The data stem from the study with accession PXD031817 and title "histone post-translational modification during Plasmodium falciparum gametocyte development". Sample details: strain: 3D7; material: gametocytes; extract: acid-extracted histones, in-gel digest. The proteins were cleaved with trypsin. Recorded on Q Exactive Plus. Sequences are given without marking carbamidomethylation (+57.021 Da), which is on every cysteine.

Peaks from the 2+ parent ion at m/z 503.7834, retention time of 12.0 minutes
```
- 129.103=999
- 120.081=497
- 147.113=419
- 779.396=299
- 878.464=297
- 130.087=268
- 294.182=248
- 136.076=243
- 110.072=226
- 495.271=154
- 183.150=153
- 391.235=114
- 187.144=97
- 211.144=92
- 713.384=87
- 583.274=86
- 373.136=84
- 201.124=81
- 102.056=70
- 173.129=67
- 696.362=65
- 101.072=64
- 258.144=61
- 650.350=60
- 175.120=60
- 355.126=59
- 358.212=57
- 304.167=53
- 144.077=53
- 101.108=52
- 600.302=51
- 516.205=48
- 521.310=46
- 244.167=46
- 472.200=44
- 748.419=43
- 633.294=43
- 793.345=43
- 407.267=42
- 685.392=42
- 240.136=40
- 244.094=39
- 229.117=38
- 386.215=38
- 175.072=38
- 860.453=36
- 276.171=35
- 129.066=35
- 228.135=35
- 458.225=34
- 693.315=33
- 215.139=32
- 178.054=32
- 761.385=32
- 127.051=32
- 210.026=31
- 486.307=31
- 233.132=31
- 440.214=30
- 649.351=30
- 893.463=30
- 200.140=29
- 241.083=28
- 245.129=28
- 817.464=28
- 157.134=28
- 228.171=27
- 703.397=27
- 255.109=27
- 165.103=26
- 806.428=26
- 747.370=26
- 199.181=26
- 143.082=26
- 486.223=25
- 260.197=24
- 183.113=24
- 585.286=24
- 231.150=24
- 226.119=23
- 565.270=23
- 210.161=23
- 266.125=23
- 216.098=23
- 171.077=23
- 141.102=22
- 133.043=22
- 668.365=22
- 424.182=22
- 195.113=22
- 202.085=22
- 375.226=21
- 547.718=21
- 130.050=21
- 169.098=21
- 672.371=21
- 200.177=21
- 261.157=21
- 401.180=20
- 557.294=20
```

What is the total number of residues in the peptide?
It contains 8 residues.

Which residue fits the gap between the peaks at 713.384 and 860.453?
The difference is 147.069, which corresponds to phenylalanine (F), residue mass 147.068.

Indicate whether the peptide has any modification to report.
No modification to report.

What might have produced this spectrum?
KVEENIFK [0.99]

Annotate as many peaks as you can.
147.113 (y1) | 294.182 (y2) | 407.267 (y3) | 521.310 (y4) | 261.157 (y4²⁺) | 650.350 (y5) | 779.396 (y6) | 878.464 (y7) | 228.171 (b2) | 600.302 (b5) | 713.384 (b6) | 860.453 (b7) | 129.103 (y1-H2O) | 130.087 (y1-NH3) | 276.171 (y2-H2O) | 761.385 (y6-H2O) | 210.161 (b2-H2O) | 211.144 (b2-NH3) | 583.274 (b5-NH3) | 696.362 (b6-NH3) | 101.108 (a1) | 200.177 (a2) | 685.392 (a6) | 495.271 (p-NH3²⁺) | 200.140 (internal NI-CO) | 201.124 (internal VE-CO) | 216.098 (internal EN-CO) | 228.135 (internal NI) | 229.117 (internal VE) | 244.094 (internal EN) | 355.126 (internal EEN-H2O) | 373.136 (internal EEN) | 486.223 (internal EENI) | 102.056 (immonium E) | 120.081 (immonium F)